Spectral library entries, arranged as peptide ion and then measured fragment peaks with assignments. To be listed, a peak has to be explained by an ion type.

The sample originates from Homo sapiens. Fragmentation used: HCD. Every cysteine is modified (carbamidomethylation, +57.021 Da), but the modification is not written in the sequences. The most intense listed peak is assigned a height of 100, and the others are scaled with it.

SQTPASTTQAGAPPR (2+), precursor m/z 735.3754
> MZ:169.097; y:12; ann:internal PA
> MZ:175.119; y:26; ann:y1
> MZ:199.071; y:12; ann:b2-NH3
> MZ:216.098; y:100; ann:b2
> MZ:256.128; y:7; ann:internal PAS
> MZ:272.170; y:6; ann:y2
> MZ:300.118; y:10; ann:b3-NH3
> MZ:317.145; y:24; ann:b3
> MZ:352.193; y:6; ann:y3-NH3
> MZ:369.224; y:71; ann:y3
> MZ:440.265; y:7; ann:y4
> MZ:497.280; y:26; ann:y5
> MZ:577.302; y:41; ann:y12++
> MZ:618.820; y:20; ann:y13-H2O++
> MZ:627.826; y:9; ann:y13++
> MZ:696.373; y:20; ann:y7
> MZ:726.857; y:10; ann:precursor-NH3++
> MZ:797.418; y:22; ann:y8
> MZ:898.467; y:19; ann:y9
> MZ:985.499; y:36; ann:y10
> MZ:1056.532; y:12; ann:y11
> MZ:1153.590; y:90; ann:y12
> MZ:1254.621; y:8; ann:y13
Probability: 90%

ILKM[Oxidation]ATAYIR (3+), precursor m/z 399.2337
> MZ:136.076; y:34; ann:Imm-Y
> MZ:175.118; y:49; ann:y1
> MZ:199.180; y:72; ann:a2
> MZ:227.175; y:7; ann:b2
> MZ:271.175; y:7; ann:y2-NH3
> MZ:288.203; y:23; ann:y2
> MZ:347.173; y:6; ann:internal KM[Oxidation]A
> MZ:451.265; y:61; ann:y3
> MZ:453.263; y:21; ann:y8-CH4SO++
> MZ:476.259; y:41; ann:y8-H2O++
> MZ:485.261; y:56; ann:y8++
> MZ:522.302; y:100; ann:y4
> MZ:541.804; y:24; ann:y9++
> MZ:623.351; y:23; ann:y5
> MZ:676.374; y:6; ann:y6-H2O
> MZ:694.389; y:44; ann:y6
> MZ:777.426; y:49; ann:y7-CH4SO
> MZ:823.411; y:9; ann:y7-H2O
> MZ:841.414; y:41; ann:y7
Probability: 99%

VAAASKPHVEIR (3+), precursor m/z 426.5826
> MZ:115.087; y:6; ann:internal AA-CO
> MZ:143.082; y:8; ann:internal AA
> MZ:143.118; y:58; ann:a2
> MZ:159.077; y:1; ann:internal AS
> MZ:171.113; y:51; ann:b2
> MZ:175.120; y:7; ann:y1
> MZ:198.124; y:10; ann:internal SK-H2O
> MZ:214.120; y:2; ann:internal AAA
> MZ:216.135; y:31; ann:internal SK
> MZ:226.156; y:1; ann:internal KP
> MZ:230.114; y:2; ann:internal AAS
> MZ:235.119; y:5; ann:internal PH
> MZ:242.150; y:9; ann:b3
> MZ:269.162; y:2; ann:internal ASK-H2O
> MZ:287.171; y:3; ann:internal ASK
> MZ:288.203; y:35; ann:y2
> MZ:301.151; y:6; ann:internal AAAS
> MZ:358.207; y:2; ann:internal AASK
> MZ:375.718; y:4; ann:y6++
> MZ:417.247; y:7; ann:y3
> MZ:439.766; y:2; ann:y7++
> MZ:463.232; y:2; ann:internal PHVE
> MZ:483.281; y:7; ann:y8++
> MZ:516.315; y:8; ann:y4
> MZ:518.800; y:11; ann:y9++
> MZ:545.311; y:2; ann:y10-H2O++
> MZ:554.318; y:37; ann:y10++
> MZ:576.314; y:1; ann:internal PHVEI
> MZ:589.837; y:18; ann:y11++
> MZ:653.373; y:7; ann:y5
> MZ:750.427; y:100; ann:y6
> MZ:878.524; y:2; ann:y7
> MZ:965.550; y:3; ann:y8
Probability: 99%

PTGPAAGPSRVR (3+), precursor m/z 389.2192
> MZ:112.087; y:4; ann:Imm-R-NH3
> MZ:127.087; y:8; ann:internal GP-CO
> MZ:141.102; y:6; ann:internal PA-CO
> MZ:155.082; y:10; ann:internal GP
> MZ:169.097; y:5; ann:internal PA
> MZ:171.113; y:33; ann:a2
> MZ:175.119; y:22; ann:y1
> MZ:181.097; y:5; ann:b2-H2O
> MZ:199.108; y:11; ann:b2
> MZ:226.119; y:10; ann:internal GPA
> MZ:238.119; y:7; ann:b3-H2O
> MZ:240.134; y:2; ann:internal PAA
> MZ:256.129; y:6; ann:b3
> MZ:297.156; y:3; ann:internal GPAA
> MZ:299.175; y:4; ann:y5-NH3++
> MZ:304.181; y:5; ann:y9+++
> MZ:336.201; y:8; ann:y6++
> MZ:371.720; y:10; ann:y7++
> MZ:407.239; y:8; ann:y8++
> MZ:447.252; y:8; ann:y9-NH3++
> MZ:455.765; y:33; ann:y9++
> MZ:475.267; y:3; ann:y10-H2O++
> MZ:475.764; y:5; ann:y10-NH3++
> MZ:484.276; y:93; ann:y10++
> MZ:525.794; y:7; ann:y11-H2O++
> MZ:534.800; y:100; ann:y11++
> MZ:597.348; y:8; ann:y5-NH3
> MZ:614.375; y:4; ann:y5
> MZ:654.369; y:17; ann:y6-NH3
> MZ:671.395; y:9; ann:y6
> MZ:725.407; y:13; ann:y7-NH3
> MZ:742.432; y:7; ann:y7
> MZ:796.441; y:7; ann:y8-NH3
> MZ:813.470; y:4; ann:y8
Probability: 99%

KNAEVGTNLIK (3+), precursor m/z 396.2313
> MZ:113.071; y:7; ann:b2-H2O++
> MZ:129.102; y:57; ann:y1-H2O
> MZ:130.086; y:27; ann:y1-NH3
> MZ:141.066; y:12; ann:internal GT-H2O
> MZ:147.113; y:45; ann:y1
> MZ:158.092; y:17; ann:internal NA-CO
> MZ:159.076; y:8; ann:internal GT
> MZ:186.087; y:19; ann:internal NA
> MZ:200.139; y:8; ann:internal NL-CO
> MZ:216.097; y:13; ann:internal TN
> MZ:226.118; y:8; ann:b2-NH3
> MZ:228.134; y:13; ann:internal NL
> MZ:243.144; y:15; ann:b2
> MZ:255.108; y:16; ann:internal GTN-H2O
> MZ:260.197; y:33; ann:y2
> MZ:273.118; y:15; ann:internal GTN
> MZ:296.172; y:9; ann:b3-H2O
> MZ:297.154; y:15; ann:b3-NH3
> MZ:314.186; y:29; ann:b3
> MZ:315.131; y:19; ann:internal NAE
> MZ:329.181; y:15; ann:internal TNL
> MZ:341.219; y:7; ann:internal NLI
> MZ:373.279; y:17; ann:y3
> MZ:386.203; y:25; ann:internal GTNL
> MZ:425.216; y:21; ann:b4-H2O
> MZ:426.198; y:27; ann:b4-NH3
> MZ:443.224; y:100; ann:b4
> MZ:464.249; y:10; ann:b9++
> MZ:470.298; y:9; ann:y4-NH3
> MZ:487.323; y:29; ann:y4
> MZ:542.292; y:16; ann:b5
> MZ:588.369; y:27; ann:y5
> MZ:599.314; y:10; ann:b6
> MZ:627.382; y:67; ann:y6-H2O
> MZ:645.393; y:75; ann:y6
> MZ:726.452; y:17; ann:y7-H2O
> MZ:744.458; y:9; ann:y7
> MZ:796.394; y:8; ann:b8-H2O
Probability: 99%